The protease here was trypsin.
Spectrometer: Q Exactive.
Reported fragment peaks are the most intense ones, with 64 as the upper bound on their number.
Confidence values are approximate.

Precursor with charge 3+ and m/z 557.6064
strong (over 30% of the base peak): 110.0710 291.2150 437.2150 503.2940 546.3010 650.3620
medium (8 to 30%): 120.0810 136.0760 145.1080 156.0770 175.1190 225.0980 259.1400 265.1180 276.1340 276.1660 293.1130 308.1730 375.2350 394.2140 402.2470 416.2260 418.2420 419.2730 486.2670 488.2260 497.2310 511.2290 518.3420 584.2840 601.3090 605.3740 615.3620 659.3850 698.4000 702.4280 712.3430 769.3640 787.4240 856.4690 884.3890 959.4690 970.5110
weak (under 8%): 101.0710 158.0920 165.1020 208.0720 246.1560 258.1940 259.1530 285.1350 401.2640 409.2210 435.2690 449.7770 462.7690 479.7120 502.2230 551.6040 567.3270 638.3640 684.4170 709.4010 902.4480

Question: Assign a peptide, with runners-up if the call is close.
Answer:
- [iTRAQ4plex]-YEFQGN[Deamidated]HFQVTR, secure, 99%

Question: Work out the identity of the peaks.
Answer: Q immonium (101.0710); H immonium (110.0710); F immonium (120.0810); Y immonium (136.0760); whole tag (145.1080); y1-NH3 (158.0920); y1 (175.1190); y2-NH3 (259.1400); int. FQ (276.1340); y2 (276.1660); int. HF (285.1350); b1 (308.1730); y3 (375.2350); y6(2+) (394.2140); a2 (409.2210); b2 (437.2150); y4-NH3 (486.2670); b7-H2O(2+) (502.2230); y4 (503.2940); b7(2+) (511.2290); precursor-H2O(3+) (551.6040); b3 (584.2840); y5 (650.3620); b4 (712.3430); b5 (769.3640); y6 (787.4240); b6 (884.3890); y7 (902.4480); y8 (959.4690)

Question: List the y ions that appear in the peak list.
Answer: y1, y2, y3, y4, y5, y6, y7 and y8.

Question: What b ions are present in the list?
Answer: b1, b2, b3, b4, b5, b6 and b7.